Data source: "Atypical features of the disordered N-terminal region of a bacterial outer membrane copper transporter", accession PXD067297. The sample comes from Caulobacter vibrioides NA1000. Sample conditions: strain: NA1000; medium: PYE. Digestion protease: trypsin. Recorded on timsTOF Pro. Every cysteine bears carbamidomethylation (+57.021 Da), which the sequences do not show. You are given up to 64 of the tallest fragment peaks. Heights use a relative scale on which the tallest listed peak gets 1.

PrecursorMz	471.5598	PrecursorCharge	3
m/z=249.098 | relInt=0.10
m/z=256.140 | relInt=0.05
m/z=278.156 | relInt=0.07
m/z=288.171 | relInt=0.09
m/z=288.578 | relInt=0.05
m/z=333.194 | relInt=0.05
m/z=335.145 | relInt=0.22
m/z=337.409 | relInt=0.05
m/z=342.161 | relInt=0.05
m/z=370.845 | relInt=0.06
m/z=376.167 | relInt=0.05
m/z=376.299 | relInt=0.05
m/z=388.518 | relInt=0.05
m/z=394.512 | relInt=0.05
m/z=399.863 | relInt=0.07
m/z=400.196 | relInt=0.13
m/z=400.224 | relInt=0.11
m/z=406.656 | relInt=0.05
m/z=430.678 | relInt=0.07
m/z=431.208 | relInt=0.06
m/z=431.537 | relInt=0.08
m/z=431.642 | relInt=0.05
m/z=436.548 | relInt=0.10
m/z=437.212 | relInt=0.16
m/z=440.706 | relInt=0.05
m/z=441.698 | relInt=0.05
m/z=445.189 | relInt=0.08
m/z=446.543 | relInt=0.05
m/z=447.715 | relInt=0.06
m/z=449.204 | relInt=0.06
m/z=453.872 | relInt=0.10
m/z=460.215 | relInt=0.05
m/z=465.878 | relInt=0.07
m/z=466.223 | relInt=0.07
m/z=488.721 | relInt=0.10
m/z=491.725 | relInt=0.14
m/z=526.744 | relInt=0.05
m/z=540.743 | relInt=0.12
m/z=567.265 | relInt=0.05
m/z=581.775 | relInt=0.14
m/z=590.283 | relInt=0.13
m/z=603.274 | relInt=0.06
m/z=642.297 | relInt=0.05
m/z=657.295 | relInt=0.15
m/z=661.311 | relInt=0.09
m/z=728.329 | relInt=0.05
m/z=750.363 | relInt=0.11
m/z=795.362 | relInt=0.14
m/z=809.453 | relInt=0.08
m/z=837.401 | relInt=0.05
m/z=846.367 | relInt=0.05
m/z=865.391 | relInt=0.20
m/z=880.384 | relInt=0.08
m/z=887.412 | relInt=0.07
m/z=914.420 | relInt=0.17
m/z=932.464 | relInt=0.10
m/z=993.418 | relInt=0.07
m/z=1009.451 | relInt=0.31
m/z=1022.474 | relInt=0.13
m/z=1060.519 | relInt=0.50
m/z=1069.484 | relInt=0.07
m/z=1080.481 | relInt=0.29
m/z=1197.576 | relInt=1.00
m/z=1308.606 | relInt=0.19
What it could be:
  SQHQNREEAWK (high, 99%)
Modified residues: none
Molecular formula: C59H89N21O20
Monoisotopic mass: 1411.6593 Da
Explained intensity: 45%
Cleavages seen: 6 of 10
Protein's organism: Caulobacter vibrioides
Neutral mass: 1411.658 Da
Stretches of unproven order: S1-Q2, N5-E7, W10-K11
Ion assignments: 333.194 (y2), 335.145 (b3-H2O), 399.863 (y9^3), 400.196 (internal-NRE), 440.706 (b7^2), 465.878 (parent-NH3^3), 540.743 (b9^2), 590.283 (y9-H2O^2), 932.464 (y7), 1009.451 (b8), 1060.519 (y8), 1080.481 (b9), 1197.576 (y9), 1308.606 (y10-NH3)